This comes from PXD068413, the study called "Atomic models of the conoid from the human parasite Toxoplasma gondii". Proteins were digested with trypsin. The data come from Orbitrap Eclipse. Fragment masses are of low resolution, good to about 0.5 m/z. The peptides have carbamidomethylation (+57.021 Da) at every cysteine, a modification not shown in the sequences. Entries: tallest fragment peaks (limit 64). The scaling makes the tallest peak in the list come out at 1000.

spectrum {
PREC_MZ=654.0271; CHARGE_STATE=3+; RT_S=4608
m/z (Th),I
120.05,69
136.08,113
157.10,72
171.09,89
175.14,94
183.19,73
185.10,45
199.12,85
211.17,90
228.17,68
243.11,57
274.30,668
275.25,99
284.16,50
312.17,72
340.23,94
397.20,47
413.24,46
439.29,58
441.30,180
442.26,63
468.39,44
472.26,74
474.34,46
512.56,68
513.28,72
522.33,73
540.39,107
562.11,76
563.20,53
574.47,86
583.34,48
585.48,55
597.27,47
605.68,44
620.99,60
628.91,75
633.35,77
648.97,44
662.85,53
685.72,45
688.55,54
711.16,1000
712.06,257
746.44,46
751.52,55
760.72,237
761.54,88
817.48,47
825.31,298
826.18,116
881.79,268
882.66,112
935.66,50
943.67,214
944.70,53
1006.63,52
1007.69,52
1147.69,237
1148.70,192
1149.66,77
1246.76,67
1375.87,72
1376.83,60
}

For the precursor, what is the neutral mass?
With 1.00728 as the proton mass, (m/z − 1.00728) × 3 = 1959.059 Da.

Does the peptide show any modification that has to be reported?
No modification to report.

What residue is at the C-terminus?
Arginine, symbol R.

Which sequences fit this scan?
1) TPLEVPLWPTSRPPDVR (0.99)

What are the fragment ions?
y12^2+	711.16
y2	274.30
y14^2+	825.31
y15^2+	881.79
y13^2+	760.72
b4	441.30
b5	540.39
y1	175.14
a2	171.09
b2	199.12
b5-H2O	522.33
b3	312.17
y1-H2O	157.10
b4 13C	442.26
y13-H2O^2+	751.52
a3	284.16
y5	583.34
a4	413.24

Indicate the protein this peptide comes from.
Dipeptidyl peptidase 1 (CPC2, A0A125YLA1), residues 251 to 267.

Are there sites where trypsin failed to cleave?
No missed sites.